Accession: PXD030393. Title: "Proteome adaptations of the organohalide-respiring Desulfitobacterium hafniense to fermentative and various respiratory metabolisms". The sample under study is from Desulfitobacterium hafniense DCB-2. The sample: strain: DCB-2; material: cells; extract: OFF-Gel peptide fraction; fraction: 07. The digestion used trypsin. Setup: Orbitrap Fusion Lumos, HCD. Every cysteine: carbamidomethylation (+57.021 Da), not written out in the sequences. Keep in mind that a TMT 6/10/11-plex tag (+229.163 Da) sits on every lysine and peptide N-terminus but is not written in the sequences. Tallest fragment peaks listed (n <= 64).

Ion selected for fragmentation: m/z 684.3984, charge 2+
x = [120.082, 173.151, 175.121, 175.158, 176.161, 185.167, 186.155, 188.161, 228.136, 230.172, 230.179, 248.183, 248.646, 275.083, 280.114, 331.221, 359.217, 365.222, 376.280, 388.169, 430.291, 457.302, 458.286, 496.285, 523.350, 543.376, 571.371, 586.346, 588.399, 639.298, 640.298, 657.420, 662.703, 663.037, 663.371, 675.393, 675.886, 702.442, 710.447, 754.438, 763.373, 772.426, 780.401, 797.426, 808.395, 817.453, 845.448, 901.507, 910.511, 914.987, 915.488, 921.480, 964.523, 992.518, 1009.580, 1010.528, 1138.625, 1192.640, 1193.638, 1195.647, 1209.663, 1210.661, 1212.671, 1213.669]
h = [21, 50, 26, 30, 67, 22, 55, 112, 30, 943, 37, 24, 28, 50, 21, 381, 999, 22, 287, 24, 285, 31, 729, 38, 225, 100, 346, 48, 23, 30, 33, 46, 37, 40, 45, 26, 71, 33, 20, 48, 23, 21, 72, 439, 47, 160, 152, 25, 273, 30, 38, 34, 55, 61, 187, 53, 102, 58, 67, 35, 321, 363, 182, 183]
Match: EVINCFK, probable
Calculated mass: 1366.7685 Da; Share of listed intensity explained: 70%; Bonds covered: 5 of 6; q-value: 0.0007; Source protein: Thioredoxin domain protein (Dhaf_0850, B8FX27); Protein positions: 64-70; Taxon: Desulfitobacterium hafniense
Fragment ions: 359.22 (b(1)), 230.17 (whole tag), 458.29 (b(2)), 797.43 (y(4)), 331.22 (a(1)), 571.37 (b(3)), 376.28 (y(1)), 430.29 (a(2)), 910.51 (y(5)), 523.35 (y(2)), 1009.58 (y(6)), 817.45 (a(5)), 845.45 (b(5)), 543.38 (a(3)), 780.40 (y(4)-NH3), 675.89 (p-NH3++), 992.52 (b(6)), 964.52 (a(6)), 275.08 (internal NC), 228.14 (internal IN), 675.39 (p-H2O++), 388.17 (internal INC), 120.08 (imm(F))